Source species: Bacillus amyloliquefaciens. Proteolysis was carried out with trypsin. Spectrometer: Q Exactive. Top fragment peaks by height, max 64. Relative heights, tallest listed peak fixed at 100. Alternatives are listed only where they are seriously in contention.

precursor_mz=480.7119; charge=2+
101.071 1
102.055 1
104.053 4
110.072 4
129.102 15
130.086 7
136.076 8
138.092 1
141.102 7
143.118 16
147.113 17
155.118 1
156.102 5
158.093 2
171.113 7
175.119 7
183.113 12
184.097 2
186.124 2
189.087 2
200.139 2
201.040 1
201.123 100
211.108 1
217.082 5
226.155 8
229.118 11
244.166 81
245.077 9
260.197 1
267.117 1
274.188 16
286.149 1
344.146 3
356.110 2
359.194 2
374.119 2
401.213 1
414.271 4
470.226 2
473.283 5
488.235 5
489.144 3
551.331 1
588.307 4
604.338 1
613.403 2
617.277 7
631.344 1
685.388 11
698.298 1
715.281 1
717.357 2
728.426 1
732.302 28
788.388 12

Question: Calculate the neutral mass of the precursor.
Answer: 959.409 Da, calculated as (m/z − 1.00728) × 2.

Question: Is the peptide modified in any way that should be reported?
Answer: No, there is none to report.

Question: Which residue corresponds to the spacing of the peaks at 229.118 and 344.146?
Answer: The two peaks differ by 115.028; this matches aspartate (D), residue mass 115.027.

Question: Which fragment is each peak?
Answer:
  147.11 y1
  244.17 y2
  359.19 y3
  488.24 y4
  617.28 y5
  732.30 y6
  229.12 b2
  344.15 b3
  129.10 y1-H2O
  130.09 y1-NH3
  226.16 y2-H2O
  470.23 y4-H2O
  715.28 y6-NH3
  211.11 b2-H2O
  201.12 a2
  217.08 DE-CO internal
  245.08 DE internal
  356.11 DEE-H2O internal
  374.12 DEE internal
  489.14 DEED internal
  102.06 imm. E

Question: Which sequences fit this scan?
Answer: DLDEEDPK
Match probability: 0.99

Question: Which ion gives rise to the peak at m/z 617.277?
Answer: The m/z 617.277 peak is y5, meaning the last 5 residues (EEDPK), charge 1+.

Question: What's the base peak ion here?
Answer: m/z 201.123 is identified as a2, representing the first 2 residues (DL), charge 1+, minus CO.